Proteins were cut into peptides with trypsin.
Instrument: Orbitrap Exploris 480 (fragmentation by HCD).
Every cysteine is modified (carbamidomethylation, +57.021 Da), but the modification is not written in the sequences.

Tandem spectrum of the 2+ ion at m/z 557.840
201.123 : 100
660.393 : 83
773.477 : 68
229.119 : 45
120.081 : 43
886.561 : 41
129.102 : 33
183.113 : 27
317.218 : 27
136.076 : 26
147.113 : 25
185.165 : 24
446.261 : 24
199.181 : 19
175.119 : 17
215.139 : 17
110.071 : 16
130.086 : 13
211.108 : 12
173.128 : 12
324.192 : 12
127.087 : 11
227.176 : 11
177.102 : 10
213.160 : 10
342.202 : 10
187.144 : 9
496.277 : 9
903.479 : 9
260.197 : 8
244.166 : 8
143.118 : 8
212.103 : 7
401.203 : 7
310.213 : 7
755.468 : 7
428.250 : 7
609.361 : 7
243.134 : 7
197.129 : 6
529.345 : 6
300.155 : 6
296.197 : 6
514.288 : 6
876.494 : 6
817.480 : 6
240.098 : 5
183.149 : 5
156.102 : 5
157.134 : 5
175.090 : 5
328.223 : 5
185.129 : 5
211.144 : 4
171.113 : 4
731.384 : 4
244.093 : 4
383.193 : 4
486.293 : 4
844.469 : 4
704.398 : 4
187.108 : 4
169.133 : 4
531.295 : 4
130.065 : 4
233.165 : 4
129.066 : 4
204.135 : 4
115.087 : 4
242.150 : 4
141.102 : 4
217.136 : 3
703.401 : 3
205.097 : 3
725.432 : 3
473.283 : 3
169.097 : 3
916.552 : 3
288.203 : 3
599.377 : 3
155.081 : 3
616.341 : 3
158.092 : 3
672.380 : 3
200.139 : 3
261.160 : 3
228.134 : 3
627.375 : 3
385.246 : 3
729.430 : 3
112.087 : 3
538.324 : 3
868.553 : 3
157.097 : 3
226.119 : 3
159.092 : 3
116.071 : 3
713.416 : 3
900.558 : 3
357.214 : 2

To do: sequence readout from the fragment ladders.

Precursor m/z = 557.840, charge = 2+, neutral mass = 1113.665 Da.

Beginning at water plus a proton (19.018), read the y ions from the C-terminus:
y1 147.113: +128.095 = K
y2 260.197: +113.084 = L/I
y3 317.218: +57.021 = G
y4 446.261: +129.043 = E
y6 660.393: +214.132 = a mass that would fit L/I + T
y7 773.477: +113.084 = L/I
y8 886.561: +113.084 = L/I
Spacing between the final y ion and MH+: 228.11 = a mass that would fit D + L/I, or E + V, or M + P

b series, read from the N-terminus, beginning at a proton (1.007):
b2 229.119: +228.112 = a mass that would fit D + L/I, or E + V, or M + P
b3 342.202: +113.083 = L/I

Reading, N- to C-terminus: {228.112}LL{214.132}EGLK (unresolved stretches are given as masses). L stands for leucine or isoleucine, which have the same mass.

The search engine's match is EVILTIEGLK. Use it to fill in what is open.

Gap 228.112 -> EV (228.111)
Gap 214.132 -> TI (214.132)
The peptide's calculated mass is 1113.665 Da.

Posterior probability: 99%
Fragment ions: y1-H2O = 129.102, y1-NH3 = 130.086, internal-GL-CO = 143.118, y1 = 147.113, internal-GL = 171.113, internal-VI-CO = 185.165, internal-LT-CO = 187.144, internal-LT-H2O = 197.129, internal-IL-CO = 199.181, a2 = 201.123, b2-H2O = 211.108, internal-VI = 213.160, internal-LT = 215.139, internal-IL = 227.176, b2 = 229.119, internal-IE = 243.134, y2 = 260.197, internal-IEG = 300.155, internal-ILT-H2O = 310.213, y3 = 317.218, b3-H2O = 324.192, internal-ILT = 328.223, b3 = 342.202, internal-TIEG = 401.203, y4-H2O = 428.250, y4 = 446.261, b5-H2O = 538.324, y6 = 660.393, y7-H2O = 755.468, y7 = 773.477, y8-H2O = 868.553, y8 = 886.561